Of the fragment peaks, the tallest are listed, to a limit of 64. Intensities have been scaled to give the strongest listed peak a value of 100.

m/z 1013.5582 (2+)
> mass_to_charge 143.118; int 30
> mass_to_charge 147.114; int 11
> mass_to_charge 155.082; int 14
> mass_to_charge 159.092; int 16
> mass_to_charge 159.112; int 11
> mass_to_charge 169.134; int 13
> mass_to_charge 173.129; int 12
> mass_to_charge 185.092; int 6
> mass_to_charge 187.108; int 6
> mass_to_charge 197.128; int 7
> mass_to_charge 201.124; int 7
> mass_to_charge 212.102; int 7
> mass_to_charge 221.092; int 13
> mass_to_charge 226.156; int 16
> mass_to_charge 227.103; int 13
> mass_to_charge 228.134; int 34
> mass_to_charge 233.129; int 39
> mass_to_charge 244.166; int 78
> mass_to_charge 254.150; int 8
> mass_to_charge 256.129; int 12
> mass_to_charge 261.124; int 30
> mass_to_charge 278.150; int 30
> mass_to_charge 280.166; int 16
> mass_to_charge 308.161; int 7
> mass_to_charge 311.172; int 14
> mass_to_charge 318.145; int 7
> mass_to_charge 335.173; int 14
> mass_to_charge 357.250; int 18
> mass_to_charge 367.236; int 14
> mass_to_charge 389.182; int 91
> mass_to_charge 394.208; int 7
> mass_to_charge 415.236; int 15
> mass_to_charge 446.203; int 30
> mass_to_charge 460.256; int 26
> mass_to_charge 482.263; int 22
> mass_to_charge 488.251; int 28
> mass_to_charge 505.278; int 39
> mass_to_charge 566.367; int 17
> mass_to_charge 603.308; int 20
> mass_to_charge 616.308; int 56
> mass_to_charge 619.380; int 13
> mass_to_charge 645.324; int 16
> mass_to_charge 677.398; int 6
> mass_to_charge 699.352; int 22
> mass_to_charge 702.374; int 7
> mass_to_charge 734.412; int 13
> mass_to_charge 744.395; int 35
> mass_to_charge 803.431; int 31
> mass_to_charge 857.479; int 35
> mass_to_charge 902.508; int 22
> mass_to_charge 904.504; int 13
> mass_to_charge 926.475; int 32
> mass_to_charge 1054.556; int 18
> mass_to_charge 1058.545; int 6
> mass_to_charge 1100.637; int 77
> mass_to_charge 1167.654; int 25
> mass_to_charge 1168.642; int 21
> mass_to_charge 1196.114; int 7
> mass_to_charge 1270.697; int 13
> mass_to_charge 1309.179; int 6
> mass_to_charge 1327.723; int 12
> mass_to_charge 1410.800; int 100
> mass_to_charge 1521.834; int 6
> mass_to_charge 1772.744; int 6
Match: (cam)-IGPYQPNVPVGIDYVIPK [75%]
Precursor neutral mass: 2025.102 Da
What each peak is:
- a1, 143.118
- y1, 147.114
- y2-H2O, 226.156
- b2, 228.134
- y2, 244.166
- int PVG, 254.150
- int PNV, 311.172
- int GPY, 318.145
- y3, 357.250
- int PVGI, 367.236
- int PYQ, 389.182
- int GPYQ, 446.203
- a4, 460.256
- int PVGID, 482.263
- b4, 488.251
- b5, 616.308
- y5, 619.380
- int PVGIDY, 645.324
- int PYQPNV, 699.352
- y6, 734.412
- b8, 926.475
- y10, 1100.637
- y13, 1410.800
- y14-NH3, 1521.834

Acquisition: Origin (species): Homo sapiens. Sample details: strain: THP-1; material: nuclear lysate; treatment: anti-QKI5 immunoprecipitation. Digestion protease: trypsin. The instrument in this experiment was Q Exactive; ions were fragmented by HCD.